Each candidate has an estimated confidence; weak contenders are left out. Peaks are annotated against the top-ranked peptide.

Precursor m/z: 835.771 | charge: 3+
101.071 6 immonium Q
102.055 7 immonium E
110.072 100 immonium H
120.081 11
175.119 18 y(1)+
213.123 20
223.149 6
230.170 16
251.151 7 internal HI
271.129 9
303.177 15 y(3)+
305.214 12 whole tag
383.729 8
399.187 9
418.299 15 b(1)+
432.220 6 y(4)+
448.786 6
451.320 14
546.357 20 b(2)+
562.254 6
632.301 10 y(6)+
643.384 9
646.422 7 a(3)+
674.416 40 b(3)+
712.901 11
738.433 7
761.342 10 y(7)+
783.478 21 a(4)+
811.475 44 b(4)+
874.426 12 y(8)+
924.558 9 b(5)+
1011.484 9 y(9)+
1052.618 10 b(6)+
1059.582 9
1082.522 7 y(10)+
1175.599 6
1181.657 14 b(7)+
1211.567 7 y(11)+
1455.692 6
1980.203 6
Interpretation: (tmtpro)-LQQHIQELEAHLEAEEGAR
Confidence: confident
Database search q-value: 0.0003 | From protein: Myosin-14 (MYH14, Q7Z406) | Residues: 965-983 | Taxon: Homo sapiens | Precursor neutral mass: 2504.291 Da | Residues whose order the peaks leave open: A14-E15, G17-A18

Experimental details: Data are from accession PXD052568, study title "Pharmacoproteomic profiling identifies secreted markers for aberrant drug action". Sample origin: Homo sapiens. The sample: strain: HepaRG. Protease used: trypsin.